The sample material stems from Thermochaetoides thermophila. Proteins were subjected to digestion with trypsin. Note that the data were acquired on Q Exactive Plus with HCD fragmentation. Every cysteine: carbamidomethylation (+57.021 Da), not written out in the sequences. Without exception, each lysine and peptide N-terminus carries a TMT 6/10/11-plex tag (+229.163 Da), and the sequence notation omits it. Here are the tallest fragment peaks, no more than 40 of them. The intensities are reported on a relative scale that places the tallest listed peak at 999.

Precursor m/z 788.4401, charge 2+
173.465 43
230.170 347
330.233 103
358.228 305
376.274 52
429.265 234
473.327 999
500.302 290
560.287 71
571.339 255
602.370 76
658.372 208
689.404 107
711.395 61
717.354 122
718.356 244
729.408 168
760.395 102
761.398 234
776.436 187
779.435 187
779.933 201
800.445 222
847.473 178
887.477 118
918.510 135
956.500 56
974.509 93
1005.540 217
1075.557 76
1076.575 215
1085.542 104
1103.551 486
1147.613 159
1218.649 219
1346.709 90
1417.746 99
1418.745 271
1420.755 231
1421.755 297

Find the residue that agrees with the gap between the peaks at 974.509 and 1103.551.
Here the gap is 129.042, a match for glutamate (E) with its residue mass of 129.043.

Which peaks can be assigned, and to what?
230.170 [whole tag]; 330.233 [a1]; 358.228 [b1]; 376.274 [y1]; 429.265 [b2]; 473.327 [y2]; 500.302 [b3]; 571.339 [b4]; 602.370 [y3]; 658.372 [b5]; 689.404 [y4]; 711.395 [b6-H2O]; 729.408 [b6]; 776.436 [y5]; 779.435 [parent-H2O^2]; 779.933 [parent-NH3^2]; 800.445 [b7]; 847.473 [y6]; 887.477 [b8]; 918.510 [y7]; 956.500 [b9-H2O]; 974.509 [b9]; 1005.540 [y8]; 1075.557 [a10]; 1076.575 [y9]; 1085.542 [b10-H2O]; 1103.551 [b10]; 1147.613 [y10]; 1218.649 [y11]

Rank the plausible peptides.
QAAASAASSEPK, 0.99

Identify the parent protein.
NADH-cytochrome b5 reductase (CTHT_0060350, G0SF05, Chaetomium thermophilum), residues 79 to 90.

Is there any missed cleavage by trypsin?
None were missed.

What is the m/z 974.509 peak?
For m/z 974.509, the assignment is b9: the first 9 residues (QAAASAASS), charge 1+.

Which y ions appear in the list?
y1, y2, y3, y4, y5, y6, y7, y8, y9, y10 and y11.